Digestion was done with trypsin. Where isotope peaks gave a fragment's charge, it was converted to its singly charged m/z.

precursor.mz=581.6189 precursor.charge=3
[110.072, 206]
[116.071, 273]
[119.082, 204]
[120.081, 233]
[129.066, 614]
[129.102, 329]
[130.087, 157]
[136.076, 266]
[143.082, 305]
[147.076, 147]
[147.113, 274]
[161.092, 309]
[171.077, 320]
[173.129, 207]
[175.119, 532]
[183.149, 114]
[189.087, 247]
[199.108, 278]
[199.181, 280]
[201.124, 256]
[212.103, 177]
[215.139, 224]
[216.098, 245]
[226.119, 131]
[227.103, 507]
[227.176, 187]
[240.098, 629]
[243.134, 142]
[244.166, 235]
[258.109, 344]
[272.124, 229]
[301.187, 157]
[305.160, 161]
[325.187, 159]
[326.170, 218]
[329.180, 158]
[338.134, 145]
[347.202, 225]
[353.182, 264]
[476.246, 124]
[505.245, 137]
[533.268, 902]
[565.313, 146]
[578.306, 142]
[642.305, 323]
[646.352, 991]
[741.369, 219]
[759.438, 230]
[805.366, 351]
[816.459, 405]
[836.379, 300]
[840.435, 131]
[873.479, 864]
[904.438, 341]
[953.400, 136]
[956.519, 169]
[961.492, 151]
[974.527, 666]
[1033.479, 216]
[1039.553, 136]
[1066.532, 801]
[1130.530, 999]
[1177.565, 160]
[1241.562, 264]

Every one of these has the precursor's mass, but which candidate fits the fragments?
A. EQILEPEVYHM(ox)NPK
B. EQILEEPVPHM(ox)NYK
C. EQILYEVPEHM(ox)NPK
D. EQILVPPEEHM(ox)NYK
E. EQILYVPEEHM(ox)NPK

EQILEPEVYHM(ox)NPK, option A.

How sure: confident, 99%
Fragment assignments:
110.072 Imm-H
129.102 y1-H2O+
130.087 y1-NH3+
136.076 Imm-Y
147.113 y1+
240.098 b2-H2O+
244.166 y2+
258.109 b2+
326.170 int PEV
353.182 b3-H2O+
505.245 y4+
578.306 y5-CH4SO+
642.305 y5+
741.369 y6-CH4SO+
805.366 y6+
840.435 y7-CH4SO+
904.438 y7+
1033.479 y8+
1066.532 y9-CH4SO+
1130.530 y9+
1241.562 y10-H2O+